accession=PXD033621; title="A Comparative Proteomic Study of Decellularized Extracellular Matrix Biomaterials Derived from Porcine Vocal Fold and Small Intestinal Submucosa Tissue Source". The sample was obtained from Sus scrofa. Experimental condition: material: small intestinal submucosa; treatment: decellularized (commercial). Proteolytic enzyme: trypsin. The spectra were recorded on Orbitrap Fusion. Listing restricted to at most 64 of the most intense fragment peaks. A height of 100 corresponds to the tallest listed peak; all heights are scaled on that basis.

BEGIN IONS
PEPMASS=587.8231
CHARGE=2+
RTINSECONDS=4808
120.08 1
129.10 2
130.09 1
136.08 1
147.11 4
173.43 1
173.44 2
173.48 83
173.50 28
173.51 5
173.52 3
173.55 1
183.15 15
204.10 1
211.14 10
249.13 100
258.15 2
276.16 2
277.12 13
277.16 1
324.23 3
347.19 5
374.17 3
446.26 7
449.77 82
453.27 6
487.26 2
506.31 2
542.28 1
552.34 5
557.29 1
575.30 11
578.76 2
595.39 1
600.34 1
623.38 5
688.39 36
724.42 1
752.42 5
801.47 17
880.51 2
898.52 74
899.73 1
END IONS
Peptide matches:
* M[Dioxidation]LPLLEVAEK, probable
Elemental formula: C52H91N11O17S | Theoretical neutral mass: 1173.6315 Da | Mass error: +0.1 ppm | Bonds covered: 9 of 9 | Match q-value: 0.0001 | Protein: Olfactomedin like 3 (OLFML3, H6UWK6) | Residues: 62-71 | Precursor neutral mass: 1173.632 Da | Residues the ladder does not order: none
Peak labels:
- 249.13: a2
- 449.77: y8^2
- 898.52: y8
- 688.39: y6
- 801.47: y7
- 183.15: internal-LP-CO
- 277.12: b2
- 575.30: y5
- 211.14: internal-LP
- 446.26: y4
- 453.27: internal-PLLE
- 552.34: internal-PLLEV
- 623.38: internal-PLLEVA
- 347.19: y3
- 147.11: y1
- 324.23: internal-LPL
- 374.17: b3
- 487.26: b4
- 506.31: y9^2
- 276.16: y2
- 129.10: y1-H2O
- 258.15: y2-H2O
- 880.51: y8-H2O
- 557.29: y5-H2O
- 130.09: y1-NH3
- 600.34: b5